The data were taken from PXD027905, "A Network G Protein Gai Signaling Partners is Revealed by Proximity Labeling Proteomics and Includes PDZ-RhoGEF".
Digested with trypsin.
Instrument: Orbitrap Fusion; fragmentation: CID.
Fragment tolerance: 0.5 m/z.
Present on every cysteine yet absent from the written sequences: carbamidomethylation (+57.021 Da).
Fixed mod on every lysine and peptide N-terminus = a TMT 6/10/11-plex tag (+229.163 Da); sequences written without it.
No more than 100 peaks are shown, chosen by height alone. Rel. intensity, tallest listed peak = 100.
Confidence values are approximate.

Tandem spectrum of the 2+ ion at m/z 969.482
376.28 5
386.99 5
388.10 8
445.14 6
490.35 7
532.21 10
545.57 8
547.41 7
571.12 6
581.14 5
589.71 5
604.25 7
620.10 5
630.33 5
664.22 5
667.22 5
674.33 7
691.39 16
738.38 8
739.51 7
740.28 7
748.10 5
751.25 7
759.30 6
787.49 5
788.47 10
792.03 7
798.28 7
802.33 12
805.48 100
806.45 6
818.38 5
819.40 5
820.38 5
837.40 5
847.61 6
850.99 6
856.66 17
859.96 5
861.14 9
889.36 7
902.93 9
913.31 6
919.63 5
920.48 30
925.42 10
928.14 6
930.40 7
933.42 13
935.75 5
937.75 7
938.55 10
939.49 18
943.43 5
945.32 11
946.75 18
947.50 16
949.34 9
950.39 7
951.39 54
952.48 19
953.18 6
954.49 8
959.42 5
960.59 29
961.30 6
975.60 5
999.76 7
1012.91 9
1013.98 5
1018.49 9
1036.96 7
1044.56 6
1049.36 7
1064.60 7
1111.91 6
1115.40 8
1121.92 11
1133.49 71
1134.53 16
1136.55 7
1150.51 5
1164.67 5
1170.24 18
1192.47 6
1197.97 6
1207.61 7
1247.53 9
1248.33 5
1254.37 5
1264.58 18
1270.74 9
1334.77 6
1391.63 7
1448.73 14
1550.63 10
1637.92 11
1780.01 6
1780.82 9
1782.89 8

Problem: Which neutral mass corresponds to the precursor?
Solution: With 1.00728 as the proton mass, (m/z − 1.00728) × 2 = 1936.949 Da.

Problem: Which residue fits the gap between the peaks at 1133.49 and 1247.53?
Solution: Gap: 114.04 | Match: asparagine (N) | Residue mass: 114.04

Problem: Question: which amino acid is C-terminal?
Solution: Lysine (K).

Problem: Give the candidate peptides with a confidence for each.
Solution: ASGTQGASEDNSGGGGK (almost certain, 99%)

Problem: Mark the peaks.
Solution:
- y1, 376.28
- y3, 490.35
- y4, 547.41
- y6, 691.39
- y7, 805.48
- y8, 920.48
- y10, 1136.55
- y11, 1207.61
- y12, 1264.58
- y15, 1550.63
- y16, 1637.92
- y16^2+, 819.40
- b2, 388.10
- b7, 802.33
- b8, 889.36
- b9, 1018.49
- b10, 1133.49
- b11, 1247.53
- b13, 1391.63
- b14, 1448.73
- y7-H2O, 787.49
- y7-NH3, 788.47
- y14-H2O^2+, 738.38
- precursor-H2O^2+, 960.59
- y7 iso1, 806.45
- b10 iso1, 1134.53
- b11 iso1, 1248.33